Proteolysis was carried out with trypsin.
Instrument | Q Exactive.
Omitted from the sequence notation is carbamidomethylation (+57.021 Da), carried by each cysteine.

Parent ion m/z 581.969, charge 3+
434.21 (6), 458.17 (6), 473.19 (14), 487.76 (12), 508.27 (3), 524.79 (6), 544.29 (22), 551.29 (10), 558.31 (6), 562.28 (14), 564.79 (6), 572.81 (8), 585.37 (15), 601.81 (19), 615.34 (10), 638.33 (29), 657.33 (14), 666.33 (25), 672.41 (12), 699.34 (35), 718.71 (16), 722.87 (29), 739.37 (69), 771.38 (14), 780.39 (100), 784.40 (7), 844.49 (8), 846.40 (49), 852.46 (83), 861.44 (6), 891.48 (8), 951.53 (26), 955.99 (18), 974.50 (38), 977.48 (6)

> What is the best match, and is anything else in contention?
* AIDLEDIKFHQCVR - almost certain, 99%

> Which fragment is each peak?
562.28: y4
699.34: y5 +H
846.40: y6 +F
974.50: y7 +K
544.29: y8 2+ +I
601.81: y9 2+ +D
666.33: y10 2+ +E
722.87: y11 2+ +L
780.39: y12 2+ +D
657.33: y10-H2O 2+
771.38: y12-H2O 2+
473.19: internal-DLED

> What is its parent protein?
AP-1 complex subunit mu-2 (AP1M2, O22715), residues 233 to 246; the same sequence is also encoded elsewhere (other genes: 4).

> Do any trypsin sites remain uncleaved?
1, after K8.

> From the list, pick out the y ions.
y4, y5, y6, y7, y8, y9, y10, y11 and y12.

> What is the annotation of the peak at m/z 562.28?
Peak m/z 562.28 -> y4: the last 4 residues (QCVR), charge 1+.